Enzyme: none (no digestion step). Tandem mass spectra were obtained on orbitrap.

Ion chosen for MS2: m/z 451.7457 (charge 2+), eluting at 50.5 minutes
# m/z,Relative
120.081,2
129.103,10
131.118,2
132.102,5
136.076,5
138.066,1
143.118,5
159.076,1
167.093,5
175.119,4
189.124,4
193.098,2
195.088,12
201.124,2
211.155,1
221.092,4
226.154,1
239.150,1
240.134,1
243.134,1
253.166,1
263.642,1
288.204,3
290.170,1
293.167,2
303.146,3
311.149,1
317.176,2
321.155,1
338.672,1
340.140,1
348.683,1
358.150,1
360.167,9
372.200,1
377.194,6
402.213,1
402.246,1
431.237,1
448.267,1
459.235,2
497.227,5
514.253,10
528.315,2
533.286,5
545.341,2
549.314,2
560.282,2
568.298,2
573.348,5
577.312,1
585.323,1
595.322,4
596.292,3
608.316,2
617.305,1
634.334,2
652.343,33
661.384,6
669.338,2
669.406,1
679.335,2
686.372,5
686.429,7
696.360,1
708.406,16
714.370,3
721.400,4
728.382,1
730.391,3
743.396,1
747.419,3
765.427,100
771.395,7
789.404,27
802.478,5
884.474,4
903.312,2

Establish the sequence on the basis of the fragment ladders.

A neutral mass of 901.477 Da follows from the precursor at m/z 451.7457 with charge 2+.

y ladder (C-terminus first), start = water + proton (19.018):
y1 132.102: +113.084 = L/I
y2 189.124: +57.022 = G
y3 290.170: +101.046 = T
y5 545.341: +255.171 = a gap consistent with R + V
y6 708.406: +163.065 = Y
y7 765.427: +57.021 = G
From the final y ion to the whole peptide (MH+): 137.06 = H

From the N-terminus, the b series, with one proton (1.007) as its origin:
b2 195.088: +194.081 = a gap consistent with G + H
b3 358.150: +163.062 = Y
b4 514.253: +156.103 = R
b6 714.370: +200.117 = a gap consistent with L/I + S, or T + V
b7 771.395: +57.025 = G
Difference between MH+ less water and the last b ion: 113.08 = L/I

Between the cleavages of b 514.253 and y 290.170, by the precursor mass: 99.07 = V

The match is the peptide HGYRVTGI. Its calculated mass is 901.477 Da. The mass differences alone cannot distinguish L from I.

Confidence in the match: 99%
Ion assignments: y7 = 765.427; y6 = 708.406; b2 = 195.088; b4 = 514.253; b7 = 771.395; b7-H2O²⁺ = 377.194; a2 = 167.093; y1 = 132.102; b4-NH3 = 497.227; imm. Y = 136.076; a6 = 686.372; y2 = 189.124; internal GY = 221.092; b5-NH3 = 596.292; b6 = 714.370; y7-H2O = 747.419; y5 = 545.341; internal GY-CO = 193.098; y5-NH3 = 528.315; internal VT = 201.124; b3 = 358.150; internal TG = 159.076; a7 = 743.396; b6-H2O²⁺ = 348.683; y3 = 290.170; b3-H2O = 340.140; b6-H2O = 696.360